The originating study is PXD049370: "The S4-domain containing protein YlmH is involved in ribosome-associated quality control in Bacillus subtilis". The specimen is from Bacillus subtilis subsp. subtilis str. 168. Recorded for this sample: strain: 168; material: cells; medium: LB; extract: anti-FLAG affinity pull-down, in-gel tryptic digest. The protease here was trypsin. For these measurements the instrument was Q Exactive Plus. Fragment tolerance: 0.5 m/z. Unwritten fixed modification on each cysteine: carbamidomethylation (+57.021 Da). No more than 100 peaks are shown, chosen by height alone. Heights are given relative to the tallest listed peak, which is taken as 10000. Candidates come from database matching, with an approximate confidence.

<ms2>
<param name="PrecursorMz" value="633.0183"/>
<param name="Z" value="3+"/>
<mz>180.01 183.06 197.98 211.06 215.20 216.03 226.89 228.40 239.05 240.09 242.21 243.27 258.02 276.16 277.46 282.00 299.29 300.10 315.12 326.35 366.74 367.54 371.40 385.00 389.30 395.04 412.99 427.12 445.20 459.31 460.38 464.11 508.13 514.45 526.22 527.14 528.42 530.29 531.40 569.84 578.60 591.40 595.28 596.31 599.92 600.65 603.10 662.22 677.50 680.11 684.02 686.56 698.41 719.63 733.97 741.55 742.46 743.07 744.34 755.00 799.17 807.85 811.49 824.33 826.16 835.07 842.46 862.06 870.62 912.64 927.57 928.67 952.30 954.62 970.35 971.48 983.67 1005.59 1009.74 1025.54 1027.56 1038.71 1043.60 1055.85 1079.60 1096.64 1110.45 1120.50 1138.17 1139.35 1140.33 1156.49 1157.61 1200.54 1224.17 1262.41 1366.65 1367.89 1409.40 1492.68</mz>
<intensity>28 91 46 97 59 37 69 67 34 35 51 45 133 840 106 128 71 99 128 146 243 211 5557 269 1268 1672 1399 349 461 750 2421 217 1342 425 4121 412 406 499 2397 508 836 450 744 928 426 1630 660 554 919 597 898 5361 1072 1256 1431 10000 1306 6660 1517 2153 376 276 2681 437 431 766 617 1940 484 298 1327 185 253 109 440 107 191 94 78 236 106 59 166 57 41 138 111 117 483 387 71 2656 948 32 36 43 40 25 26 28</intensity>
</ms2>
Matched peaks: y2 +TR 276.16, y3 +L 389.30, y4 +A 460.38, y5 +A 531.40, y7 +PL 741.55, y7^2 371.40, y8 +E 870.62, y9 +G 927.57, y10^2 +Q 528.42, y12^2 +GS 600.65, y14^2 +TA 686.56, y15^2 +I 743.07, y17^2 +AI 835.07, b5 526.22, b7 +TA 698.41, b9 +GS 842.46, b10 +Q 970.35, b12 +GE 1156.49, b12^2 578.60, b14^2 +PL 684.02, b15^2 +A 719.63, b16^2 +A 755.00, b17^2 +L 811.49, b18^2 +T 862.06, y12-18^2 591.40, y14-18^2 677.50, y15-18^2 733.97, y17-18^2 826.16, b12-18^2 569.84, b9-18^2 or b4 412.99, b5+i 527.14, y7+i 742.46, y9+i 928.67, b10+i 971.48, b12+i 1157.61
Suggested sequence: EVAIITAGSQGEPLAALTR
Est. probability: 99%
PTMs: none
Elemental formula: C82H141N23O28
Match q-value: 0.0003
Source protein: Ribonuclease J2 (rnjB, O31760)
Protein positions: 293-311